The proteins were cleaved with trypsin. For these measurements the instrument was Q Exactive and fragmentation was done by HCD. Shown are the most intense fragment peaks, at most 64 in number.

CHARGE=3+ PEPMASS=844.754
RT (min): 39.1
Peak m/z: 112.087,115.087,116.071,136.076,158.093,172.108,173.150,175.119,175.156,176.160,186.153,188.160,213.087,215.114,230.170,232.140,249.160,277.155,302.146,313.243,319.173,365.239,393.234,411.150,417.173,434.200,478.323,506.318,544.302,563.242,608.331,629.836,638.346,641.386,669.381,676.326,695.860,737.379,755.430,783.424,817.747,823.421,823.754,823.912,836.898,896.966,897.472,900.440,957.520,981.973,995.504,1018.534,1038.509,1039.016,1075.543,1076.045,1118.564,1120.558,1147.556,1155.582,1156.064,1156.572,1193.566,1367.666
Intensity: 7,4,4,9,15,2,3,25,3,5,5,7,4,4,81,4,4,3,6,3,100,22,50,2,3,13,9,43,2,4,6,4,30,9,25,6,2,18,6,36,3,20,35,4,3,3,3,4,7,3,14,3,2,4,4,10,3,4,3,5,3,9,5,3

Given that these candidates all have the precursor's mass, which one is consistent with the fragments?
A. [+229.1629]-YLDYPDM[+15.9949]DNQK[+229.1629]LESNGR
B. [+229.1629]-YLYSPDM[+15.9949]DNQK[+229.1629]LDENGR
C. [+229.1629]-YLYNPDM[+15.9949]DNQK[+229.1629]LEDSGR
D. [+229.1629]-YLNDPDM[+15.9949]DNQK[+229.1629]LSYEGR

C, peptide [+229.1629]-YLYNPDM[+15.9949]DNQK[+229.1629]LEDSGR.

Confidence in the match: 99%
Fragment assignments: {"y1+": 175.12, "y2+": 232.14, "y3+": 319.17, "y4+": 434.20, "y5+": 563.24, "y6+": 676.33, "y9++": 638.35, "y10++": 695.86, "b1+": 393.23, "b2+": 506.32, "b3+": 669.38, "b4+": 783.42, "b6+": 995.50, "y1-NH3+": 158.09, "y2-NH3+": 215.11, "y3-NH3+": 302.15, "y4-NH3+": 417.17, "y9-NH3++": 629.84, "b8-CH4SO+": 1193.57, "a1+": 365.24, "a2+": 478.32, "a3+": 641.39, "a4+": 755.43, "precursor-CH4SO+++": 823.42, "internal-PD": 213.09, "internal-LY-CO": 249.16, "internal-LY": 277.16, "imm. R-NH3": 112.09, "imm. Y": 136.08, "tag ion": 230.17, "precursor-CH4SO+++ M+1": 823.75}